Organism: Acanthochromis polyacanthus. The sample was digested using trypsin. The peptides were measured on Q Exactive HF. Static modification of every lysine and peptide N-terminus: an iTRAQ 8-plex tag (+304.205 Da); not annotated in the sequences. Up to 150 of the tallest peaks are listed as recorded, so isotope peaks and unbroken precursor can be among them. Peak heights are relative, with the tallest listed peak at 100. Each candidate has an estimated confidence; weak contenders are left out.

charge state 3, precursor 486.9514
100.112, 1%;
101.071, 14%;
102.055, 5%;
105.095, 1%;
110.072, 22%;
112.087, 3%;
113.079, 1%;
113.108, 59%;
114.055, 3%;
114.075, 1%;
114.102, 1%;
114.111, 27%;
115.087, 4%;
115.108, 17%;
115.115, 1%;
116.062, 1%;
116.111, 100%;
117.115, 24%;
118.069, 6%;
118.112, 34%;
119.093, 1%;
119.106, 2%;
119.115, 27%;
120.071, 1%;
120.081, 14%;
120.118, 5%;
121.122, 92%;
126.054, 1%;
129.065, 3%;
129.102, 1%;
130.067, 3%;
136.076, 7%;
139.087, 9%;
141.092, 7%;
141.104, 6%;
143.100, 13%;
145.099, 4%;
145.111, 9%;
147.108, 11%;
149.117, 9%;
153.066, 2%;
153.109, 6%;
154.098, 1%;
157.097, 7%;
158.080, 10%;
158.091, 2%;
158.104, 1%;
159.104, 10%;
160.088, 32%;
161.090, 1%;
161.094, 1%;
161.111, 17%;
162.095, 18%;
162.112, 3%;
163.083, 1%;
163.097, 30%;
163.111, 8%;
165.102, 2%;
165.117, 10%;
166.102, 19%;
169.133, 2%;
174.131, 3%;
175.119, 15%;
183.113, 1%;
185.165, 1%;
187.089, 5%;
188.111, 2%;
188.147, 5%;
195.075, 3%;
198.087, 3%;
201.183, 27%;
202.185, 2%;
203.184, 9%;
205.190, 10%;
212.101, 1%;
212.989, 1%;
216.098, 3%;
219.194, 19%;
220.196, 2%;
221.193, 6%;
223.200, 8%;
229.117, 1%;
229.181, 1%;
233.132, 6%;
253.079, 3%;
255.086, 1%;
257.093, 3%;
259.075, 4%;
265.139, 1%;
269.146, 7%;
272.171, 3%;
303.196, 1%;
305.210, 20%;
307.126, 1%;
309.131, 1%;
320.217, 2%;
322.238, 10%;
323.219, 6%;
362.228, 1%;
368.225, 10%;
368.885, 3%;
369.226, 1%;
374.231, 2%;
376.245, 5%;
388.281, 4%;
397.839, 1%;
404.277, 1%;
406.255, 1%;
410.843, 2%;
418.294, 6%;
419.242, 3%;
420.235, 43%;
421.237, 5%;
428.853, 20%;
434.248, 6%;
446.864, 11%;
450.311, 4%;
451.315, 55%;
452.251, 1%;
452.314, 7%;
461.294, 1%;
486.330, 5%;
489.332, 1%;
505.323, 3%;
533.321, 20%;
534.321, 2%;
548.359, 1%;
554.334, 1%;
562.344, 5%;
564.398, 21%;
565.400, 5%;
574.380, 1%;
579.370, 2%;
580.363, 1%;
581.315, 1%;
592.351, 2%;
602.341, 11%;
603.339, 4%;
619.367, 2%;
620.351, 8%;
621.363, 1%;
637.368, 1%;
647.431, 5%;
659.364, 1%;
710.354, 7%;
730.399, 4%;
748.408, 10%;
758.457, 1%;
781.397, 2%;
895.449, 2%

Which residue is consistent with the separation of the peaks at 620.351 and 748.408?
Subtraction gives 128.057, which matches the residue mass of glutamine (Q) (128.059).

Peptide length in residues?
The peptide has 7 residues.

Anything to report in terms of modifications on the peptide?
Yes, modified as follows: oxidation on M5.

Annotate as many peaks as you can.
101.071 = Q immonium, 113.108 = reporter, 114.102 = reporter, 114.111 = reporter, 115.108 = reporter, 115.115 = reporter, 116.111 = reporter, 117.115 = reporter, 118.112 = reporter, 119.106 = reporter, 119.115 = reporter, 120.118 = reporter, 121.122 = reporter, 305.210 = tag ion, 420.235 = b1, 421.237 = b1 13C, 451.315 = y1, 452.314 = y1 13C, 505.323 = a2, 533.321 = b2, 534.321 = b2 13C, 564.398 = y2, 565.400 = y2 13C, 592.351 = a3, 602.341 = b3-18, 603.339 = b3-18 13C, 620.351 = b3, 647.431 = y3-64, 730.399 = b4-18, 748.408 = b4, 895.449 = b5

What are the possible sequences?
DLSQM(+15.99)LK (prob. 0.99)